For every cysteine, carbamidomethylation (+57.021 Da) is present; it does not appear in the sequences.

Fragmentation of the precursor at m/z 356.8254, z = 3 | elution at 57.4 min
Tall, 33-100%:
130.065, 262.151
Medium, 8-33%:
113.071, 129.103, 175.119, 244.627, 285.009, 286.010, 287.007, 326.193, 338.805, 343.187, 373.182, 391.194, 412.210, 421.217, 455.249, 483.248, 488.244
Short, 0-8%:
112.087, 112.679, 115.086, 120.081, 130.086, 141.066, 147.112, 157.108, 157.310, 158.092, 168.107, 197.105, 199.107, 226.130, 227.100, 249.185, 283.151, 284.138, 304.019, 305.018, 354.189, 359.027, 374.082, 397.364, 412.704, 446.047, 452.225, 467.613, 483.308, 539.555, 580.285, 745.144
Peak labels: y1 +R (175.119); y2 +S (262.151); y3 +E (391.194); y4 +P (488.244); y4^2 (244.627); b2 +RW (343.187); y1-H2O (157.108); y1-NH3 (158.092); y3-H2O (373.182); b3-H3PO4 (412.210); b4-H3PO4 (483.248); Imm-R-NH3 (112.087)
What it could be:
- RWS[+79.9663]APESR (prob. 0.99)
Modifications: phosphorylation on S3; Calculated mass: 1067.4550 Da; Bonds covered: 5 of 7; From protein: Ataxin-1 (ATXN1, P54253); Residues: 773-780; Measured neutral mass: 1067.454 Da

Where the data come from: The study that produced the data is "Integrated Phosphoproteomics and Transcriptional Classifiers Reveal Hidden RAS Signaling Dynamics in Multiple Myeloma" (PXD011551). The sample comes from Homo sapiens. Conditions of this sample: health: multiple myeloma; strain: AMO-1; extract: phosphopeptide enrichment (Fe3+-IMAC). The protease here was trypsin. For these measurements the instrument was Q Exactive Plus and fragmentation was done by HCD.